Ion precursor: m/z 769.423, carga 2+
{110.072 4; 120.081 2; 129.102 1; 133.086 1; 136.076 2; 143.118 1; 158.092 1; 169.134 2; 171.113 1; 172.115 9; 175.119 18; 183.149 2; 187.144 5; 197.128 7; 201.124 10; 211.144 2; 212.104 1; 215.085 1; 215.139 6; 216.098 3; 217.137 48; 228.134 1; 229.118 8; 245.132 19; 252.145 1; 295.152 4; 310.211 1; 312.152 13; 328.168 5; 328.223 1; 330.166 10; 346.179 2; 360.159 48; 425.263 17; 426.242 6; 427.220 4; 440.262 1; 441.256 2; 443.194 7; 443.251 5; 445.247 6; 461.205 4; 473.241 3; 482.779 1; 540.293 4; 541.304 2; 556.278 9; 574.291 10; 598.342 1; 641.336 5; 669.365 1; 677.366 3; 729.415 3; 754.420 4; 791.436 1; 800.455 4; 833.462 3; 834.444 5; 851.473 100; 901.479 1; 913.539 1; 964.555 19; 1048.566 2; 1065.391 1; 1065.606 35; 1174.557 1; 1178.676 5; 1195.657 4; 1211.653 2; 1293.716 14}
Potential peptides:
1. MIDITLPLTDIHR (99%)
Modifications: none
Molecular formula: C68H116N18O20S
Calculated mass: 1536.8334 Da
Intensity explained: 83%
Cleavages seen: 10 of 12
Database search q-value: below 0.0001
Observed mass: 1536.831 Da
Annotation: imm H = 110.072 | y1-NH3 = 158.092 | y1 = 175.119 | int(LP-CO) = 183.149 | int(IT-CO) = 187.144 | int(IT-H2O) = 197.128 | int(ID-CO) = 201.124 | int(LP) = 211.144 | int(IT) = 215.139 | a2 = 217.137 | int(ID) = 229.118 | b2 = 245.132 | y2-NH3 = 295.152 | int(ITL-H2O) = 310.211 | int(ITL) = 328.223 | int(DIT) = 330.166 | b3 = 360.159 | y3 = 425.263 | y7²⁺ = 426.242 | int(PLTD) = 427.220 | int(IDIT) = 443.251 | a4 = 445.247 | b4 = 473.241 | y8²⁺ = 482.779 | y4 = 540.293 | b5-H2O = 556.278 | b5 = 574.291 | y5 = 641.336 | b6-H2O = 669.365 | int(PLTDIH) = 677.366 | y6 = 754.420 | y7-H2O = 833.462 | y7-NH3 = 834.444 | y7 = 851.473 | y8 = 964.555 | y9 = 1065.606 | y11 = 1293.716

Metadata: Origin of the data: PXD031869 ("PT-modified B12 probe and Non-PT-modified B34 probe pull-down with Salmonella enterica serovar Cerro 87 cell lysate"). Species of origin: Salmonella enterica subsp. enterica serovar Cerro. Sample details: strain: Cerro 87; material: cell lysate pull-down; medium: LB; treatment: PT-modified DNA probe B12 pull-down. Digestion protease: trypsin. Instrument = Q Exactive.